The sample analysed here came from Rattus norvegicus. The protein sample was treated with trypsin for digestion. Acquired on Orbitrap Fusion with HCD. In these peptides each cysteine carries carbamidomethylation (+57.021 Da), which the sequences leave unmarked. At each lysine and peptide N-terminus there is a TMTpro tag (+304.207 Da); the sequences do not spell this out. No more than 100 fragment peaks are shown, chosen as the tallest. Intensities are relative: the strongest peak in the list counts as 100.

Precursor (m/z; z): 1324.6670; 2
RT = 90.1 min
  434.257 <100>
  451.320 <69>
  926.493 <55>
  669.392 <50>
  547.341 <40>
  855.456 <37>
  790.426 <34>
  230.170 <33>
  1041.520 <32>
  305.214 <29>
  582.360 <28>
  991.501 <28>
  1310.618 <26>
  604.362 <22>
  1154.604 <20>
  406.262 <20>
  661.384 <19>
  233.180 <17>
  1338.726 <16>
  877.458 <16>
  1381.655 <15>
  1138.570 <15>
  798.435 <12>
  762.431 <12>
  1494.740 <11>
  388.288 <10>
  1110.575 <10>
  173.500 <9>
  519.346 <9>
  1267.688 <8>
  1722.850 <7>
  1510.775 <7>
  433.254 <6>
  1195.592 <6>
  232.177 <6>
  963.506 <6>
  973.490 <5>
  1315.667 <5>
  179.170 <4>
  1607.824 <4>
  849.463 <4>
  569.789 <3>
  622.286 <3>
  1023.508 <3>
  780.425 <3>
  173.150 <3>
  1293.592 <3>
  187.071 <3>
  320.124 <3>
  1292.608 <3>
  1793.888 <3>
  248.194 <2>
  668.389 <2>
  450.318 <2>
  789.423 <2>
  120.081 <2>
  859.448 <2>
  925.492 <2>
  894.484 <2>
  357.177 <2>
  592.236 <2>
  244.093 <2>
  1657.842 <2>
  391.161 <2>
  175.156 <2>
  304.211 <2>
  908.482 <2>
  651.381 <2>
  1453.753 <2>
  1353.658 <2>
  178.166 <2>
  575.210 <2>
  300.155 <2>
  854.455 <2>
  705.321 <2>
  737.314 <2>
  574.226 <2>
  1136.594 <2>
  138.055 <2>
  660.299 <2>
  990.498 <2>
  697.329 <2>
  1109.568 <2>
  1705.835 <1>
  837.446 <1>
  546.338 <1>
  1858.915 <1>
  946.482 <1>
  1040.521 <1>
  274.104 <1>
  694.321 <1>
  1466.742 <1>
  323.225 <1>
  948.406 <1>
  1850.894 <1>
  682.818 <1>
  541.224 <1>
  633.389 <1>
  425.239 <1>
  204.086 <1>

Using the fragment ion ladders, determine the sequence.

Neutral precursor mass: 2647.319 Da, from m/z 1324.6670 at charge 2+.

With water plus a proton (19.018) as the starting point, the y ladder from the C-terminus reads:
y1 451.320: +432.302 = K(+304.21)
y2 582.360: +131.040 = M
y3 669.392: +87.032 = S
y4 798.435: +129.043 = E
y5 855.456: +57.021 = G
y6 926.493: +71.037 = A
y7 1041.520: +115.027 = D
y8 1154.604: +113.084 = L/I
y9 1267.688: +113.084 = L/I
y10 1338.726: +71.038 = A
y11 1453.753: +115.027 = D
y12 1510.775: +57.022 = G
y13 1657.842: +147.067 = F
y15 1858.915: +201.073 = a gap that may be N + S (this step gives no order)
Gap from the last y ion to MH+: 789.41 = a gap that this step does not resolve

Reading from the N-terminal end, the b series starts at a proton (1.007):
b1 434.257: +433.250 = E with the terminal +304.21
b2 547.341: +113.084 = L/I
b3 604.362: +57.021 = G
b4 661.384: +57.022 = G
b5 790.426: +129.042 = E
b6 877.458: +87.032 = S
b7 991.501: +114.043 = N
b8 1138.570: +147.069 = F
b9 1195.592: +57.022 = G
b10 1310.618: +115.026 = D
b11 1381.655: +71.037 = A
b12 1494.740: +113.085 = L/I
b13 1607.824: +113.084 = L/I
b14 1722.850: +115.026 = D
b15 1793.888: +71.038 = A
b16 1850.894: +57.006 = G

The match is ELGGESNFGDALLDAGESMK (calculated mass 2647.330 Da). The masses do not tell L from I, so that choice is not read from the ladders.

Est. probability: 0.99
Annotation:
120.08: imm F
187.07: internal GE
244.09: internal GGE
274.10: internal GES
300.16: internal DAL
305.21: tag ion
320.12: internal FGD
357.18: internal LGGE
391.16: internal FGDA
406.26: a1+
434.26: b1+
451.32: y1+
519.35: a2+
547.34: b2+
582.36: y2+
604.36: b3+
633.39: a4+
651.38: y3-H2O+
661.38: b4+
669.39: y3+
762.43: a5+
780.43: y4-H2O+
790.43: b5+
798.44: y4+
837.45: y5-H2O+
849.46: a6+
855.46: y5+
859.45: b6-H2O+
877.46: b6+
908.48: y6-H2O+
926.49: y6+
963.51: a7+
973.49: b7-H2O+
991.50: b7+
1023.51: y7-H2O+
1041.52: y7+
1110.58: a8+
1136.59: y8-H2O+
1138.57: b8+
1154.60: y8+
1195.59: b9+
1267.69: y9+
1292.61: b10-H2O+
1293.59: b10-NH3+
1310.62: b10+
1315.67: precursor-H2O++
1338.73: y10+
1353.66: a11+
1381.66: b11+
1453.75: y11+
1466.74: a12+
1494.74: b12+
1510.78: y12+
1607.82: b13+
1657.84: y13+
1705.84: b14-NH3+
1722.85: b14+
1793.89: b15+
1850.89: b16+
1858.92: y15+